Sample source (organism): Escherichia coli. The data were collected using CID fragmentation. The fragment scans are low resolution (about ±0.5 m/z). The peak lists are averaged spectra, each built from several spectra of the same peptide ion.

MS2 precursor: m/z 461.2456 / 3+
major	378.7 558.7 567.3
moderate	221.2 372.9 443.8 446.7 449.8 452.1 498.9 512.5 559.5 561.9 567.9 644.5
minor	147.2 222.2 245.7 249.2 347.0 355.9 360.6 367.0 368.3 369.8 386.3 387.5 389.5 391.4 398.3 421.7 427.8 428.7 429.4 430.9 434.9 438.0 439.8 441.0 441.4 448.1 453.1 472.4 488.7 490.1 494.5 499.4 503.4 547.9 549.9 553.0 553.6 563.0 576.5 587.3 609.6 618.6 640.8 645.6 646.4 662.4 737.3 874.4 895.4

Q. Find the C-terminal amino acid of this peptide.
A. The residue is lysine (K).

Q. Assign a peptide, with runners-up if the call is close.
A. TFHTNHGDIVIK (0.99)

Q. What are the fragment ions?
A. 147.2: y1+ | 221.2: a2+ | 249.2: b2+ | 369.8: b6++ | 378.7: y10+++ | 386.3: b3+ | 391.4: y7++ | 398.3: b7++ | 427.8: y11+++ | 446.7: b8-H2O++ | 472.4: y4+ | 498.9: y9++ | 512.5: b9++ | 561.9: b10++ | 567.3: y10++ | 587.3: y5+ | 640.8: y11++ | 644.5: y6+ | 645.6: y6+ 13C | 895.4: y8+

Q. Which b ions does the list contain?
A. b2, b3, b6, b7, b9 and b10.

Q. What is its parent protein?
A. Peptidyl-prolyl cis-trans isomerase B (ppiB, P23869), residues 3 to 14.

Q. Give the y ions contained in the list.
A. y1, y4, y5, y6, y7, y8, y9, y10 and y11.

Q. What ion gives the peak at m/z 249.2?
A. m/z 249.2 represents b2+, namely the first 2 residues (TF), charge 1+.